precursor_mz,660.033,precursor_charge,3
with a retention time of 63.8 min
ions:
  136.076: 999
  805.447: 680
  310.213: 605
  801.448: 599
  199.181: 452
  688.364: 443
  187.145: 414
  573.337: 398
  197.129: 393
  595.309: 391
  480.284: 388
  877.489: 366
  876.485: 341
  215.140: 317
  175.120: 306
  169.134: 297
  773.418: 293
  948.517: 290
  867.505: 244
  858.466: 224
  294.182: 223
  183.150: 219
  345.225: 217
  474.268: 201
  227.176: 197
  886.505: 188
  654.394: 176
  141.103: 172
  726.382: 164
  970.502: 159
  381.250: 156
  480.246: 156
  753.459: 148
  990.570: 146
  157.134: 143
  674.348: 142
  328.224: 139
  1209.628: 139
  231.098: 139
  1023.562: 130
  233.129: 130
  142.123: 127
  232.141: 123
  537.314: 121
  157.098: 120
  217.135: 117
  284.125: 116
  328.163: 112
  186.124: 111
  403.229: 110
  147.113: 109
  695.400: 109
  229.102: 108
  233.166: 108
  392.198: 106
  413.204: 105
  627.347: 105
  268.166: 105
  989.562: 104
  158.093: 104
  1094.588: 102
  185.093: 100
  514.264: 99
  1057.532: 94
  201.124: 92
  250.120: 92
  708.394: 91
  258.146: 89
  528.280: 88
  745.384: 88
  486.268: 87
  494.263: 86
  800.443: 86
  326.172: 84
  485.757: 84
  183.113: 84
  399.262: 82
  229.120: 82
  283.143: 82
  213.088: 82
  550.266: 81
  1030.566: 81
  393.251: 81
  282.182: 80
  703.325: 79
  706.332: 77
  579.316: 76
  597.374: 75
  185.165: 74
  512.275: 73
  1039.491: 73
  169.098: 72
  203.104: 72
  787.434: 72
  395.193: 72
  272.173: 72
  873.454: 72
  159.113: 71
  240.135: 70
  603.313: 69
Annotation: 136.076 = imm. Y; 158.093 = y(1)-NH3; 175.120 = y(1); 232.141 = y(2); 345.225 = y(3); 474.268 = y(4); 573.337 = y(5); 597.374 = b(5); 654.394 = b(6); 688.364 = y(6); 753.459 = b(7); 801.448 = y(7); 867.505 = b(8); 948.517 = y(8); 1030.566 = b(9)
Peptide: K[Carbamidomethyl]QIVAGVNYFLDVELGR
Assignment confidence: 60%
Alternatives: [Carbamidomethyl]-KQIVAGVNYFLDVELGR [25%]
From protein: Cystatin-C (CST3, P01034)
Organism: Homo sapiens
Precursor neutral mass: 1977.077 Da

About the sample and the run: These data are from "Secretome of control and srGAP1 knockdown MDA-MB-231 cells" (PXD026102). organism=Homo sapiens. The sample: strain: MDA-MB-231; material: conditioned medium (secretome); health: breast cancer; time: 48 h conditioning. Peptides were produced with trypsin as the protease. The instrument in this experiment was Q Exactive HF.